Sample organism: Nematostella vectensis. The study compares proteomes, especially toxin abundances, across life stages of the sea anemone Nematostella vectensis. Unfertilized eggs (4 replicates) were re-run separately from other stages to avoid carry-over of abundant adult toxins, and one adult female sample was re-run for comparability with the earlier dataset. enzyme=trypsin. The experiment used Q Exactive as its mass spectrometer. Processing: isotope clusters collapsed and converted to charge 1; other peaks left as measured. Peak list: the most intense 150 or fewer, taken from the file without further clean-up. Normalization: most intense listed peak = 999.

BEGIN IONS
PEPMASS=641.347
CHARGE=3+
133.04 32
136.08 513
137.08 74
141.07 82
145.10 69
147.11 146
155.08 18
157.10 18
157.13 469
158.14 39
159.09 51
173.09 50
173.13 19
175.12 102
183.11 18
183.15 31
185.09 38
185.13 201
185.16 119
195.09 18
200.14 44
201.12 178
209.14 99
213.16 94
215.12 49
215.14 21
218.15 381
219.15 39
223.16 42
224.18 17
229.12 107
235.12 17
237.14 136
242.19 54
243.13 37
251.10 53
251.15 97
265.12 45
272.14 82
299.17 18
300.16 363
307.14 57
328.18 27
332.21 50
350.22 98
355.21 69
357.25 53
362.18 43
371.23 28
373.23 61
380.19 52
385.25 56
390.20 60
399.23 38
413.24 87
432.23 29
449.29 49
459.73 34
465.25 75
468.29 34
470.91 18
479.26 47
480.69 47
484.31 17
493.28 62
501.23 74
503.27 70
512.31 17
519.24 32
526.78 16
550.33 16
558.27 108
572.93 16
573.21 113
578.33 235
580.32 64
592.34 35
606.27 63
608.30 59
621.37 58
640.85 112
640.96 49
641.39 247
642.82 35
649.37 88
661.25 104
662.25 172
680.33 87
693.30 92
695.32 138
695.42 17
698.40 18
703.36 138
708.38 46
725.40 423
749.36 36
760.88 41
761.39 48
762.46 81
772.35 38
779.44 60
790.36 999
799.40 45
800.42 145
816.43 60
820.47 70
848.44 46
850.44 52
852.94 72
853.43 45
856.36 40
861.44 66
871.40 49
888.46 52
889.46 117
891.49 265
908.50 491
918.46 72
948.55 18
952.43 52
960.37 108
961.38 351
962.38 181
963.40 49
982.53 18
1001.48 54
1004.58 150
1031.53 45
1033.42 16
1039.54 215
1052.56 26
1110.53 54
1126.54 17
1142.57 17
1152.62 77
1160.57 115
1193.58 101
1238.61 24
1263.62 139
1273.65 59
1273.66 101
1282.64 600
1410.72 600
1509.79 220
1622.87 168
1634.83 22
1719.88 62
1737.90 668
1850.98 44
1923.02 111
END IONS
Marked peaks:
790.36,y8
1737.90,y16
1410.72,y13
157.13,a2
218.15,y2
300.16,b3
891.49,b8
1509.79,y14
185.13,b2
201.12,y2-NH3
1622.87,y15
1004.58,b9
147.11,y1
237.14,internal VH
185.16,internal LV-CO
1160.57,y11
229.12,internal LD
1273.66,y12
209.14,internal VH-CO
350.22,internal LVH
251.15,internal HL
213.16,internal LV
693.30,y7
649.37,b6
413.24,b4
762.46,b7
465.25,internal DLVH
501.23,y5-H2O
852.94,b16^2+
918.46,y9
606.27,y6
493.28,internal HLEI
1719.88,y16-H2O
390.20,y4
621.37,a6
385.25,a4
242.19,internal IK
888.46,b17^2+
380.19,internal HLE
479.26,internal VHLE
853.43,b16^2+ isotope
1031.53,y10
1850.98,y17
200.14,y2-H2O
362.18,internal HLE-H2O
223.16,internal HL-CO
158.14,a2 isotope
219.15,y2 isotope
772.35,y8-H2O
185.09,internal PS
243.13,internal LE
459.73,y9^2+
519.24,y5
371.23,internal EIK
328.18,internal DLV
215.14,internal LE-CO
157.10,internal PS-CO
1142.57,y11-H2O
484.31,a5
512.31,b5
Candidate peptides:
1. ALDLVHLEIKPSSEGDAK (near certain, 99%)
PTMs: none
Bonds covered: 16 of 17
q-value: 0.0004
Protein: Leucine--tRNA ligase (NEMVEDRAFT_v1g107236, A7S771)
Protein positions: 292-309
Precursor neutral mass: 1921.019 Da